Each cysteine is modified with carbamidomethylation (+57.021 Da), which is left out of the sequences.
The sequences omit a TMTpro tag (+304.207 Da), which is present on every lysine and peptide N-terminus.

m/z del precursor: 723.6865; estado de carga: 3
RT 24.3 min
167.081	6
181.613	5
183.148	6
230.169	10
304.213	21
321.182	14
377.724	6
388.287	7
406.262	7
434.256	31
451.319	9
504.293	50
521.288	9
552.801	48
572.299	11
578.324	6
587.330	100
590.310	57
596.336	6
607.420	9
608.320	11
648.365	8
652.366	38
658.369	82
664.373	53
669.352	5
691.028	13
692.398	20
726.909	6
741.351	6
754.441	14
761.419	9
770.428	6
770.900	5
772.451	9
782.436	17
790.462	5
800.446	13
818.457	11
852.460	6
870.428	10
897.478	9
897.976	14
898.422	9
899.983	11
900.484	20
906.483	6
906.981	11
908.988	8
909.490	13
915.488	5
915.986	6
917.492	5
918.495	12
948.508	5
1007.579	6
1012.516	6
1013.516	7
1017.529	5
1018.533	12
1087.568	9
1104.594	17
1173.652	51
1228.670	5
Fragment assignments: 451.32 y1 +K, 607.42 y2 +R, 304.21 y2^2, 1007.58 y6, 504.29 y6^2, 434.26 b1 +E, 521.29 b2 +S, 898.42 b5 +S[Phospho]PI, 1173.65 y8-H3PO4, 587.33 y8-H3PO4^2, 692.40 y10-H3PO4^2, 590.31 b3-H3PO4, 800.45 b5-H3PO4, 406.26 a1, 870.43 a5, 691.03 parent-H3PO4^3
Best match: ESS[Phospho]PIPS[Phospho]PTSDRK
Probability correct: 98%
Competing matches: nothing close
Monoisotopic mass: 2168.0413 Da
Precursor mass error: -1.7 ppm
Intensity explained: 41%
Backbone bonds with an ion: 6 of 12

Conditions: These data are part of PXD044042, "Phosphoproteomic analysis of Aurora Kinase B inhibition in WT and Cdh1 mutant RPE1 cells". The material is from Homo sapiens. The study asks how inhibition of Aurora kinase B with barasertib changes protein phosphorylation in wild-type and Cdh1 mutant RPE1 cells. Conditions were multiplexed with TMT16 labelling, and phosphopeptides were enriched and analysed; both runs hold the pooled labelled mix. The protease here was trypsin. Spectra were recorded on Orbitrap Eclipse using HCD fragmentation.